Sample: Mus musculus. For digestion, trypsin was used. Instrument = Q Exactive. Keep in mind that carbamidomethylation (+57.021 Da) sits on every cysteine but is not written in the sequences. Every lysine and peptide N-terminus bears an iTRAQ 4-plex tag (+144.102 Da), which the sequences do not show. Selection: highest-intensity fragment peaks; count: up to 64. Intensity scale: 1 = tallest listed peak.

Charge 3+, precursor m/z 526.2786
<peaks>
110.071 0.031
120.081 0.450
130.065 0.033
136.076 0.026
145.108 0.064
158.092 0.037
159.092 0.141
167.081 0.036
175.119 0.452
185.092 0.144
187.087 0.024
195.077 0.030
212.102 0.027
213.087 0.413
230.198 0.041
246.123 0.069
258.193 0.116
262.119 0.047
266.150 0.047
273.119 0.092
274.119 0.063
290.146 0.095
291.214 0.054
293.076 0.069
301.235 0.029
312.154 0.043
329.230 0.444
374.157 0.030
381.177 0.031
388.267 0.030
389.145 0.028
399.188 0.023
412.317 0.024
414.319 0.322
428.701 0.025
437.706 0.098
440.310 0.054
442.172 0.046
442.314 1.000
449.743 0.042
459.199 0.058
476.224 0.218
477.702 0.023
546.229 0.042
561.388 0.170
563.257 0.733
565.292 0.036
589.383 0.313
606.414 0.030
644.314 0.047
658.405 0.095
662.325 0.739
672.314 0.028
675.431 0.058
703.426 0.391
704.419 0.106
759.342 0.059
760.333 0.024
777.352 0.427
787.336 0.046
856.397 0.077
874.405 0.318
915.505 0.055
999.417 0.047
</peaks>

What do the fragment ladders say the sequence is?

The neutral mass is 1575.814 Da for the 3+ precursor at m/z 526.2786.

y series, reading in from the C-terminus, initial value water plus a proton (19.018):
y1 175.119: +156.101 = R
y2 290.146: +115.027 = D
y3 476.224: +186.078 = W
y4 563.257: +87.033 = S
y5 662.325: +99.068 = V
y6 777.352: +115.027 = D
y7 874.405: +97.053 = P
MH+ minus the last y ion: 702.42 = a stretch that the mass alone does not identify

We read the b series from the N-terminus, starting from a proton (1.007):
b1 258.193: +257.186 = L/I with the terminal +144.10
b2 329.230: +71.037 = A
b3 442.314: +113.084 = L/I
b4 589.383: +147.069 = F
b5 703.426: +114.043 = N
b7 915.505: +212.079 = a gap consistent with D + P

The peptide matched here is LALFNPDVSWDR; its mass is calculated as 1575.817 Da. The steps do not tell L from I, so the letters chosen there are not shown by the ladders.

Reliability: 0.99
Fragment annotation:
ion	m/z
immonium F	120.081
intact tag	145.108
y1-NH3	158.092
immonium W	159.092
y1	175.119
int(PD-CO)	185.092
int(NP)	212.102
int(PD)	213.087
a1	230.198
int(SW-CO)	246.123
b1	258.193
int(FN)	262.119
y2-NH3	273.119
int(SW)	274.119
y2	290.146
a2	301.235
int(PDV)	312.154
b2	329.230
int(SWD)	389.145
int(PDVS)	399.188
a3	414.319
y7-H2O++	428.701
y7++	437.706
b3	442.314
y3-NH3	459.199
y3	476.224
y4-NH3	546.229
a4	561.388
y4	563.257
b4	589.383
y5-H2O	644.314
y5	662.325
a5	675.431
b5	703.426
y6-H2O	759.342
y6-NH3	760.333
y6	777.352
y7-H2O	856.397
y7	874.405
b7	915.505